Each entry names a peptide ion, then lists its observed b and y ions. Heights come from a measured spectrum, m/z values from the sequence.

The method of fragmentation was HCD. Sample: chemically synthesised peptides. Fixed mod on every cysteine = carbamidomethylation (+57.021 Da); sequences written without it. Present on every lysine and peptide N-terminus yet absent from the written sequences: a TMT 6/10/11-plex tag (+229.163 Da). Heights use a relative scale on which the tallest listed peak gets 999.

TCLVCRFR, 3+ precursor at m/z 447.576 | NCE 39
(175.1190,709) y1
(239.6479,30) y3(2+)
(319.6632,20) y4(2+)
(322.1874,220) y2
(331.2179,320) b1
(369.1974,20) y5(2+)
(425.7394,50) y6(2+)
(491.2485,999) b2
(505.7548,80) y7(2+)
(510.2700,40) b6(2+)
(604.3326,280) b3
(638.3192,50) y4
(703.4010,80) b4
(737.3875,50) y5
(850.4716,20) y6

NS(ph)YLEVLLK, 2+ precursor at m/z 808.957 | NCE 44
(344.2131,759) b1
(376.2757,999) y1
(489.3598,549) y2
(511.2115,40) b2
(602.4438,380) y3
(701.5123,200) y4
(787.3589,40) b4
(830.5549,120) y5
(943.6389,60) y6
(1015.4699,20) b6
(1106.7023,40) y7

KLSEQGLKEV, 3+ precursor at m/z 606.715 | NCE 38
(294.2177,394) b1(2+)
(350.7597,368) b2(2+)
(394.2757,552) b3(2+)
(458.7970,999) b4(2+)
(522.8263,789) b5(2+)
(551.3370,815) b6(2+)
(587.4281,210) b1
(604.3867,631) y3
(607.8791,500) b7(2+)
(700.5121,79) b2
(717.4708,210) y4
(774.4922,710) y5
(787.5442,53) b3
(902.5508,289) y6
(916.5868,131) b4
(1031.5934,131) y7
(1044.6454,79) b5
(1101.6669,105) b6
(1118.6255,158) y8
(1214.7509,131) b7
(1231.7096,158) y9

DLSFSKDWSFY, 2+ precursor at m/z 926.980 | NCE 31
(329.1496,20) y2
(345.1971,200) b1
(458.2812,80) b2
(545.3132,100) b3
(568.8394,60) b6(2+)
(602.2609,10) y4
(626.3529,999) b7(2+)
(692.3817,60) b4
(719.3926,230) b8(2+)
(762.9086,390) b9(2+)
(779.4137,50) b5
(836.4427,270) b10(2+)
(1074.5458,40) y6
(1161.5778,80) y7
(1251.6985,50) b7
(1308.6462,70) y8
(1395.6782,90) y9
(1508.7623,100) y10